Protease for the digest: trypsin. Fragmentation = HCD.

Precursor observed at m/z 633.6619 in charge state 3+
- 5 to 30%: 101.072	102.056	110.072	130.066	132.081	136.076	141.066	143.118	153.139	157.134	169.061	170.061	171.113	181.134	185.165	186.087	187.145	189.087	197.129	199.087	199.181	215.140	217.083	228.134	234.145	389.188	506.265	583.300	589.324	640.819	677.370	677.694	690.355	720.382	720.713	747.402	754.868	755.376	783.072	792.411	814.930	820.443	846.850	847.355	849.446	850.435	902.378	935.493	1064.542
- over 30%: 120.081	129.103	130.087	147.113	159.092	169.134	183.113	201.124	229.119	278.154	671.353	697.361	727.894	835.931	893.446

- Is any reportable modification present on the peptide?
  No reportable modification.

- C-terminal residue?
  The residue is lysine (K).

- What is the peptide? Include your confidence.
  LDSELTARHELQVEMK
Conf.: confident

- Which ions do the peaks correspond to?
  y1 = 147.11 | y2 = 278.15 | y4 = 506.27 | y6 = 747.40 | y11++ = 671.35 | y12++ = 727.89 | y13++ = 792.41 | y14++ = 835.93 | y15++ = 893.45 | b2 = 229.12 | b12++ = 697.36 | y1-H2O = 129.10 | y1-NH3 = 130.09 | y3-H2O = 389.19 | a2 = 201.12 | int(LT-CO) = 187.15 | int(SE-CO) = 189.09 | int(LT-H2O) = 197.13 | int(LT) = 215.14 | int(SE) = 217.08 | int(QV) = 228.13 | immonium Q = 101.07 | immonium E = 102.06 | immonium H = 110.07

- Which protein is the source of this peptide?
  Protein diaphanous homolog 1 (DIAPH1, O60610), residues 488 to 503.

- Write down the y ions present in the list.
  y1, y2, y4, y6, y11, y12, y13, y14 and y15.